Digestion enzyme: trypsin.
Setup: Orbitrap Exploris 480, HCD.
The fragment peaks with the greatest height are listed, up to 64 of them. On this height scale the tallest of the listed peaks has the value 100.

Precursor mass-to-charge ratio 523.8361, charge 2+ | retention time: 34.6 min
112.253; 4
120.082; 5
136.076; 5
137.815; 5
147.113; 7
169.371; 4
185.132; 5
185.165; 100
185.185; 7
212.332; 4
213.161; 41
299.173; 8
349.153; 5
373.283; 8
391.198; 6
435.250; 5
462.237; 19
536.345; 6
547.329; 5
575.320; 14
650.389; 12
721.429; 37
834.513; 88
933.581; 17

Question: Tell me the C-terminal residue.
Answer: K = lysine.

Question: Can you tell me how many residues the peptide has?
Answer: Residue count: 9.

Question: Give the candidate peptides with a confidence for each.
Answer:
1. IVIANYLLK (near certain)

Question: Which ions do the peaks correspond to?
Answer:
147.11 y1
373.28 y3
536.35 y4
650.39 y5
721.43 y6
834.51 y7
933.58 y8
213.16 b2
185.17 a2
299.17 int IAN
349.15 int ANY
391.20 int NYL
462.24 int IANY
136.08 Y immonium

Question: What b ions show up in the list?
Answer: b2.

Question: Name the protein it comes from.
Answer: Acyl-CoA dehydrogenase (GFC01_15875, A0A6N7IUG0, Desulfofundulus thermobenzoicus), residues 373 to 381 (other genes whose proteins hold it: 1).

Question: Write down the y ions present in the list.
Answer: y1, y3, y4, y5, y6, y7 and y8.